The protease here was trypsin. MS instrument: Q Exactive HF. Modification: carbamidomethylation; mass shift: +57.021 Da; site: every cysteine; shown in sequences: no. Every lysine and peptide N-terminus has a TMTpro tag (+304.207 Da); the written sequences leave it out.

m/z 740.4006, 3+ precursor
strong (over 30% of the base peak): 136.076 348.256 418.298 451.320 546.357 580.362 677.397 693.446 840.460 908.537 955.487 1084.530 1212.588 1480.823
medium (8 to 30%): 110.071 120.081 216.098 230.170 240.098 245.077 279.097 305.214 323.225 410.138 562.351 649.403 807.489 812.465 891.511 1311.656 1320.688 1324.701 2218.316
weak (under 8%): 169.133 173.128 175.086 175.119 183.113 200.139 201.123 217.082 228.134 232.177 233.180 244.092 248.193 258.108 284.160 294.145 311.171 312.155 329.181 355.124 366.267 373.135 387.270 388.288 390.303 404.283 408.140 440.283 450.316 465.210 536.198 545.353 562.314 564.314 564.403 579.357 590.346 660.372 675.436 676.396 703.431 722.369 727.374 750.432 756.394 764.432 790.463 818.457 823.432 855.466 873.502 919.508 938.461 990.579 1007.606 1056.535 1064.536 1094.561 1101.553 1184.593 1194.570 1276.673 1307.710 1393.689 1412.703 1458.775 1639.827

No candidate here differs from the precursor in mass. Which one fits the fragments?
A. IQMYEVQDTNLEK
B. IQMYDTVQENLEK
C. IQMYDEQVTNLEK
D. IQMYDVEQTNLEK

The answer is C, IQMYDEQVTNLEK. b and y ions matched in the spectrum: 12 for A, 12 for B, 16 for C and 13 for D.

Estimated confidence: 99%
Explained peaks: {"136.076": "imm Y", "173.128": "int(VT-CO)", "183.113": "int(VT-H2O)", "200.139": "int(QV-CO)", "201.123": "int(VT)", "216.098": "int(TN)", "217.082": "int(DE-CO)", "228.134": "int(QV)", "240.098": "int(EQ-H2O)", "245.077": "int(DE)", "258.108": "int(EQ)", "279.097": "int(YD)", "305.214": "cleaved tag", "311.171": "int(QVT-H2O)", "329.181": "int(QVT)", "355.124": "int(DEQ-H2O)", "373.135": "int(DEQ)", "390.303": "a1", "408.140": "int(YDE)", "410.138": "int(MYD)", "418.298": "b1", "451.320": "y1", "536.198": "int(YDEQ)", "546.357": "b2", "562.351": "y2-H2O", "580.362": "y2", "649.403": "a3", "660.372": "b3-NH3", "675.436": "y3-H2O", "677.397": "b3", "693.446": "y3", "790.463": "y4-NH3", "807.489": "y4", "812.465": "a4", "823.432": "b4-NH3", "840.460": "b4", "891.511": "y5-NH3", "908.537": "y5", "938.461": "b5-NH3", "955.487": "b5", "990.579": "y6-NH3", "1007.606": "y6", "1056.535": "a6", "1084.530": "b6", "1184.593": "a7", "1194.570": "b7-H2O", "1212.588": "b7", "1311.656": "b8", "1412.703": "b9", "1639.827": "b11"}